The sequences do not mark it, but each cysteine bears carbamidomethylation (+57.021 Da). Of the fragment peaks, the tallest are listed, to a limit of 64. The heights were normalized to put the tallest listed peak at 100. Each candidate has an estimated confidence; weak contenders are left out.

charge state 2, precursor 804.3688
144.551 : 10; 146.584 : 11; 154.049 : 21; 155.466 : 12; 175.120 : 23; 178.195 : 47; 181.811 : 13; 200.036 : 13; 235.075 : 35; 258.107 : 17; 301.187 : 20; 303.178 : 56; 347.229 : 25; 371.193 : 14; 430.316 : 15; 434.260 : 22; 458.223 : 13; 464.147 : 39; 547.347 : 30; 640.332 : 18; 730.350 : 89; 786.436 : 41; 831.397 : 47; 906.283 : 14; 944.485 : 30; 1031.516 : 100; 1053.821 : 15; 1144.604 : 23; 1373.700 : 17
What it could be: {"SM[+15.9949]NDISLTPNTDQR": "high, 99%"}
Monoisotopic mass: 1606.7257 Da
Matched intensity: 53%
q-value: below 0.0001
Protein match: Electrogenic sodium bicarbonate cotransporter 4 (SLC4A5, Q9BY07)
Species: Homo sapiens
Observed mass: 1606.723 Da
Explained peaks: y9 = 1031.516; y6 = 730.350; y2 = 303.178; y7 = 831.397; b4 = 464.147; b2 = 235.075; y8 = 944.485; y1 = 175.120; y10 = 1144.604

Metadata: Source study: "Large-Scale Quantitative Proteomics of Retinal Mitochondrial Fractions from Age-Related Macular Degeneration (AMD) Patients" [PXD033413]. The biological material was derived from Homo sapiens. Protease used: trypsin. Data were collected on Orbitrap Fusion Lumos.